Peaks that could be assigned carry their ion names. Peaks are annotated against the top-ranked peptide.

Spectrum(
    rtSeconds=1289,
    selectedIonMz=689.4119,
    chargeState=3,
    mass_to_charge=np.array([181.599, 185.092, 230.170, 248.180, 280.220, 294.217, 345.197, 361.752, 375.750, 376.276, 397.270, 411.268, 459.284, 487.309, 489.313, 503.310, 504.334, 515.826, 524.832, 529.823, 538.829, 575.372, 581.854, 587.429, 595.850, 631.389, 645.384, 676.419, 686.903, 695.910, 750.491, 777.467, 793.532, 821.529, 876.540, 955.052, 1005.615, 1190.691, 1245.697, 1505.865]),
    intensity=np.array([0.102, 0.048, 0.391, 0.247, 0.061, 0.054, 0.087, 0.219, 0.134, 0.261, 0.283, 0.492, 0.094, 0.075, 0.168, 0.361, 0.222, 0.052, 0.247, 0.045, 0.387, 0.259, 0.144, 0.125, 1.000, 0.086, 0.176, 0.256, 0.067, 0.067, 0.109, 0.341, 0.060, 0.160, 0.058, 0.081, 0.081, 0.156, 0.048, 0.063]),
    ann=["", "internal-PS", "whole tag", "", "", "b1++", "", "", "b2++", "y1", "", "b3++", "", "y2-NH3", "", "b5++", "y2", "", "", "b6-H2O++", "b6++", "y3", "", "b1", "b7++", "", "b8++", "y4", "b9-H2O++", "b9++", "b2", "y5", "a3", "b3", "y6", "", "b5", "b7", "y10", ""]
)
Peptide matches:
#1 [TMT6plex]-K[TMT6plex]YAPSANVTTAQK[TMT6plex], 0.99
PTMs: a TMT 6/10/11-plex tag on the N-terminus, a TMT 6/10/11-plex tag on K1 and a TMT 6/10/11-plex tag on K13; Precursor mass error: -0.1 ppm; Explained intensity: 74%; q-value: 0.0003; Protein match: Tyrosyl-DNA phosphodiesterase 1 (Tdp1, Q4G056); Measured neutral mass: 2065.214 Da; Residues the ladder does not order: P4-S5

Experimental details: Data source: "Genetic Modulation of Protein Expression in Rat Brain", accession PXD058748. The specimen is from Rattus norvegicus. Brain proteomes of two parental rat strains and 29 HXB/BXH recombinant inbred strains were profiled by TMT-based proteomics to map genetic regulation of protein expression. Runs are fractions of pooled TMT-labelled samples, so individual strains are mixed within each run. Experimental condition: material: whole brain. Proteins were subjected to digestion with trypsin. How were the spectra acquired? On Orbitrap Fusion, using HCD.